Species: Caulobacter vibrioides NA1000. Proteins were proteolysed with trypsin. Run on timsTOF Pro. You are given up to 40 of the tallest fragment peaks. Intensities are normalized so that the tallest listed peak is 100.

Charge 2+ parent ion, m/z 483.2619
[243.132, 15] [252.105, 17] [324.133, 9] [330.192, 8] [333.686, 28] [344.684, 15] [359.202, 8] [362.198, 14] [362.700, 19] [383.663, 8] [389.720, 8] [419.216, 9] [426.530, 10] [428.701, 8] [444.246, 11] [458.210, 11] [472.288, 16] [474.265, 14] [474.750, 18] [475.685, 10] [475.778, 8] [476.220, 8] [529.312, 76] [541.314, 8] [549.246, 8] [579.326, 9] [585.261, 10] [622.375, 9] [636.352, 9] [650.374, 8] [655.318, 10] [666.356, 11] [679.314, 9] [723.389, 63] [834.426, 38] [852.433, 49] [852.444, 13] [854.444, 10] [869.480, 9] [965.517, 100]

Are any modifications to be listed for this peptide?
No, none to report.

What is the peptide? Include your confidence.
IEGHGLSPR
Certainty: secure

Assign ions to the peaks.
359.202 y3 | 472.288 y4 | 529.312 y5 | 666.356 y6 | 333.686 y6(2+) | 723.389 y7 | 362.198 y7(2+) | 852.433 y8 | 243.132 b2 | 834.426 y8-H2O | 476.220 b5-H2O | 474.265 precursor-H2O(2+) | 474.750 precursor-NH3(2+) | 965.517 precursor | 324.133 internal EGH

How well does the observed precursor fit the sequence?
Theory gives m/z 483.2618; the error is then +0.2 ppm.

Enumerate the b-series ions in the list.
b2.

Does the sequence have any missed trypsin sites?
None were missed.

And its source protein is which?
Conserved hypothetical membrane protein (CCNA_02921, A0A0H3CBS8), residues 122 to 130.